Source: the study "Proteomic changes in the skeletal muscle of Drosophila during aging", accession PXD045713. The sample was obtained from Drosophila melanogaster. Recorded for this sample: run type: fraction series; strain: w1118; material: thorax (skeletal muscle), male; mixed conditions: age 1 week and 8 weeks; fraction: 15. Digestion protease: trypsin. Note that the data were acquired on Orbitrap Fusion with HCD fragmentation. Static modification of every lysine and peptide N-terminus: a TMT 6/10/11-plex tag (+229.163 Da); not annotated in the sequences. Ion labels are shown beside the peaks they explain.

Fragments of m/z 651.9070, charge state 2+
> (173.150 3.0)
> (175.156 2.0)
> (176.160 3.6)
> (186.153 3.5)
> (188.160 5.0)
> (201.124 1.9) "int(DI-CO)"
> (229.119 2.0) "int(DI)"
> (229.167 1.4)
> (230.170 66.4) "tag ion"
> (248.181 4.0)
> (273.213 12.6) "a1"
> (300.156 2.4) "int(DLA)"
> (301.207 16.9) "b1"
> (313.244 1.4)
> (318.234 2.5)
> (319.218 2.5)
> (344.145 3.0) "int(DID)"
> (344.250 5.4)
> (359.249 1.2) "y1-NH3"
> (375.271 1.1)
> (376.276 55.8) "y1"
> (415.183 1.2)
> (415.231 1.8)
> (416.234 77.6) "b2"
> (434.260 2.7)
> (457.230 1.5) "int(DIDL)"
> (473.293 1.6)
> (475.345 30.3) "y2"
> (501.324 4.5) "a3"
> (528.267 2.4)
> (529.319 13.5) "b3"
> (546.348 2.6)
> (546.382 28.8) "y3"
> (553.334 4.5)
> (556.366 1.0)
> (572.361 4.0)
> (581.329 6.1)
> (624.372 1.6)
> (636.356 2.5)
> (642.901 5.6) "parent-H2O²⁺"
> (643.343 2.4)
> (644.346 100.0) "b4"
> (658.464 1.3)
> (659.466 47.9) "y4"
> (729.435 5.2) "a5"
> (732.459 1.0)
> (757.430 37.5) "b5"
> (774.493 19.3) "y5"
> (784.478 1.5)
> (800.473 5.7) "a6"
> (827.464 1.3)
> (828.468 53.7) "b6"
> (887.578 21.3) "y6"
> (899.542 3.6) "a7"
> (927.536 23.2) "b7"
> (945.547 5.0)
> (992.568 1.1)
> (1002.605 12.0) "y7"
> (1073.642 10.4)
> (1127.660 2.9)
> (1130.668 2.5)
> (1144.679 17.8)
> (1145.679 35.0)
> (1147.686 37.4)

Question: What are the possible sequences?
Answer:
1) ADIDLAVK	confident